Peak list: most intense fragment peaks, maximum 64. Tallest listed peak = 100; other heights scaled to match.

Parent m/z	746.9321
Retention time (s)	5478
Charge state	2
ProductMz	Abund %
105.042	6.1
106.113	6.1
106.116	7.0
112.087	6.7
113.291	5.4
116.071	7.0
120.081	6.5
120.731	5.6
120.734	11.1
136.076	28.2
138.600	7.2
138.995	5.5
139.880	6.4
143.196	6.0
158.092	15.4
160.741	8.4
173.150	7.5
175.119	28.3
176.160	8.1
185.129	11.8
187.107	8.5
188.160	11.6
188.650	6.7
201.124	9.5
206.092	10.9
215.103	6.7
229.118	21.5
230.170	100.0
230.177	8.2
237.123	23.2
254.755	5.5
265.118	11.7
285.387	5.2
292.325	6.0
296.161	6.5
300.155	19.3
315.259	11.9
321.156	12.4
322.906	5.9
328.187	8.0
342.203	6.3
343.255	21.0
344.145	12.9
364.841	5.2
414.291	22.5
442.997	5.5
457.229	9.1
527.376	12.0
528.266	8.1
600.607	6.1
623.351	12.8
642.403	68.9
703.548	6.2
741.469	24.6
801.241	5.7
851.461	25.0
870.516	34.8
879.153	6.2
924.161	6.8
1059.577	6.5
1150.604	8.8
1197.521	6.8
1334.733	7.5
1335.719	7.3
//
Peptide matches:
- [TMT6plex]-LALDVEIATYR (0.99)
Formula: C65[13C]4H114N15[15N]O20 | Precursor mass error: -0.2 ppm | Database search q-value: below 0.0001 | Precursor neutral mass: 1491.850 Da
Assignments:
| m/z | ion |
|---|---|
| 112.087 | imm(R-17) |
| 136.076 | imm(Y) |
| 158.092 | y1-17 |
| 175.119 | y1 |
| 230.170 | tag ion |
| 300.155 | int(ALD) |
| 315.259 | a1 |
| 321.156 | y2-17 |
| 328.187 | int(LDV) |
| 342.203 | int(VEI) |
| 343.255 | b1 |
| 344.145 | int(DVE) |
| 414.291 | b2 |
| 457.229 | int(LDVE) |
| 527.376 | b3 |
| 623.351 | y5 |
| 642.403 | b4 |
| 741.469 | b5 |
| 851.461 | y7 |
| 870.516 | b6 |
| 1150.604 | y10 |

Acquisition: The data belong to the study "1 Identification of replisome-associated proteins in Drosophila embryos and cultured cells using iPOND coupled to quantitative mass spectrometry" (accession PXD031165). The analysed material came from Drosophila melanogaster. Recorded for this sample: material: whole embryos; time: 3-5 h after egg laying (post-MZT); extract: iPOND streptavidin pull-down of EdU-labelled nascent chromatin; multiplexed conditions: EdU pulse and thymidine chase replicates. The digest was prepared with trypsin. MS/MS fragmentation: HCD.